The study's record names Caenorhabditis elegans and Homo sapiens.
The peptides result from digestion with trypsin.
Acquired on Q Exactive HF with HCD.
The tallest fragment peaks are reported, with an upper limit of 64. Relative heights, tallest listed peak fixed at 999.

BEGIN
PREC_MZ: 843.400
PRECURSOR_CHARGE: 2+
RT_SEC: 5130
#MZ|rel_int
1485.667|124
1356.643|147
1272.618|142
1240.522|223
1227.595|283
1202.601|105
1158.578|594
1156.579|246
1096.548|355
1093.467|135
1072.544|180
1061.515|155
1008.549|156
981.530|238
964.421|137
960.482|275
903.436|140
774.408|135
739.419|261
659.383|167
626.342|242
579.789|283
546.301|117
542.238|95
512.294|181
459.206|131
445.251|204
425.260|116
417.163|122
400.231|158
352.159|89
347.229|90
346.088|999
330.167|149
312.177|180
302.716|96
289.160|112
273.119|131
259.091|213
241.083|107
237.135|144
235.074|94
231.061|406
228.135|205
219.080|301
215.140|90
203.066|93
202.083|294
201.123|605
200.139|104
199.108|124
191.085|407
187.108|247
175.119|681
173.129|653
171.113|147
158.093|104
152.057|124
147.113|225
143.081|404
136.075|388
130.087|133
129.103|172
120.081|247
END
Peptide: SLEEMDNQLNSLHR, probability 99%
Modifications: none; Elemental formula: C68H112N22O26S; Calculated monoisotopic mass: 1684.7839 Da; Bond coverage: 11 of 13; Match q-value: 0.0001; Protein match: Myosin-3 (myo-3, P12844); Residues: 1303-1316; Species: Caenorhabditis elegans; Residues the ladder does not order: S1-L2, N7-Q8
Explained peaks: {"y(1)-NH3": 158.093, "a(2)": 173.129, "y(1)": 175.119, "b(2)": 201.123, "y(2)": 312.177, "b(3)": 330.167, "y(3)": 425.260, "b(4)": 459.206, "y(4)": 512.294, "y(5)": 626.342, "y(6)": 739.419, "y(8)": 981.530, "y(9)": 1096.548, "y(10)": 1227.595, "y(11)": 1356.643, "y(12)": 1485.667}